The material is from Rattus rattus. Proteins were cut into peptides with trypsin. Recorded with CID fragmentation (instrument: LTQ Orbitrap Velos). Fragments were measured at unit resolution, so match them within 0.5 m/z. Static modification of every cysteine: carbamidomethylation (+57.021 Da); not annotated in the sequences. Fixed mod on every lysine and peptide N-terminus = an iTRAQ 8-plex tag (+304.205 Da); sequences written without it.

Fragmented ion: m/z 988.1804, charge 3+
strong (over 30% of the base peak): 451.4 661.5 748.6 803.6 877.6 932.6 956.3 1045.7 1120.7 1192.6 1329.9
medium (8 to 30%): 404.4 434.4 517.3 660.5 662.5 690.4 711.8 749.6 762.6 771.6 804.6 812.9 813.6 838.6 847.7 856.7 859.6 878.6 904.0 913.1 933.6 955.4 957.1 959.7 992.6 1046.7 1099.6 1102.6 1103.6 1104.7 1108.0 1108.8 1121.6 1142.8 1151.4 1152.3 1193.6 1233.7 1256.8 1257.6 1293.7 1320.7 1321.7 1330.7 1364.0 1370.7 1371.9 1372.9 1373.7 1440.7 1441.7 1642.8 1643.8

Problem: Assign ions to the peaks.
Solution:
* 661.5 = y(3)
* 748.6 = y(4)
* 932.6 = b(5)
* 1120.7 = y(7)
* 803.6 = b(4)
* 1192.6 = b(7)
* 451.4 = y(1)
* 1045.7 = b(6)
* 877.6 = y(5)
* 662.5 = y(3) M+1
* 1103.6 = y(7)-NH3
* 933.6 = b(5) M+1
* 1121.6 = y(7) M+1
* 1642.8 = b(11)
* 1193.6 = b(7) M+1
* 1320.7 = y(9)
* 749.6 = y(4) M+1
* 1440.7 = b(9)
* 804.6 = b(4) M+1
* 856.7 = b(12)-H2O^2+
* 1142.8 = b(17)-H2O^2+
* 1441.7 = b(9) M+1
* 1046.7 = b(6) M+1
* 992.6 = y(6)
* 1233.7 = y(8)
* 1321.7 = y(9) M+1
* 1293.7 = b(8)
* 859.6 = y(5)-H2O
* 711.8 = y(10)^2+
* 913.1 = b(13)-H2O^2+
* 1643.8 = b(11) M+1
* 878.6 = y(5) M+1
* 690.4 = b(3)
* 1108.0 = b(16)^2+
* 434.4 = b(1)
* 1104.7 = y(7)-NH3 M+1
* 771.6 = b(10)^2+
* 959.7 = y(14)^2+

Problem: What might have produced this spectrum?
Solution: EQQLELM(ox)TM(ox)TTSLQDESPLK
Confidence in the match: 0.99
Lower-ranked matches: -

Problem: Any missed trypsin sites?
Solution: Count: 0.